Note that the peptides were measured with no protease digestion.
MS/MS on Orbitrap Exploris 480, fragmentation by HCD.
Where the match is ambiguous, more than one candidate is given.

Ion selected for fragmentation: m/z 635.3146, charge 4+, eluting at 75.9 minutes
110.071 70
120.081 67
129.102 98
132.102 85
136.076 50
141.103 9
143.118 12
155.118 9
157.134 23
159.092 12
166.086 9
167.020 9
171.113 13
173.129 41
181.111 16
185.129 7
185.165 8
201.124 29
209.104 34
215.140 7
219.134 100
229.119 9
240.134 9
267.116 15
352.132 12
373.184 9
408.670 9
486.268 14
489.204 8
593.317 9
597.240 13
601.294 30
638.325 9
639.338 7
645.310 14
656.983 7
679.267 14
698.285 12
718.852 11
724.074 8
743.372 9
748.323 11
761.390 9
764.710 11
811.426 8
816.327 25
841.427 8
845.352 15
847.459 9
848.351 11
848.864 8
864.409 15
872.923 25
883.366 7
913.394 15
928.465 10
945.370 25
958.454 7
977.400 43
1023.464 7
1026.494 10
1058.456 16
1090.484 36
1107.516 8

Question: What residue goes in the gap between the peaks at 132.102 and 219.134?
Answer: The two peaks differ by 87.032; this matches serine (S), residue mass 87.032.

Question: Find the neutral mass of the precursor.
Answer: It comes to 2537.229 Da, via (m/z − 1.00728) × 4.

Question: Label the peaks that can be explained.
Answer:
ion	m/z
imm(F)	120.081
y1+	132.102
imm(Y)	136.076
internal-GI-CO	143.118
internal-GI	171.113
y2-H2O+	201.124
y2+	219.134
internal-ID	229.119
internal-MYG	352.132
b3+	373.184
b4+	486.268
b8++	489.204
b5+	601.294
b11++	645.310
b12++	718.852
b6+	748.323
b7-NH3+	845.352
b14++	864.409
b8+	977.400
b9+	1090.484

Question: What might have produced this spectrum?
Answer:
#1 RSEIDM(+15.99)NDIKAFYQKMYGISL, probability 99%

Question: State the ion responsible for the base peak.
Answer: m/z 219.134, ion y2+, the last 2 residues (SL), charge 1+.

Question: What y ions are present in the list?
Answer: y1 and y2.

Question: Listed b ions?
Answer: b3, b4, b5, b6, b8, b9, b11, b12 and b14.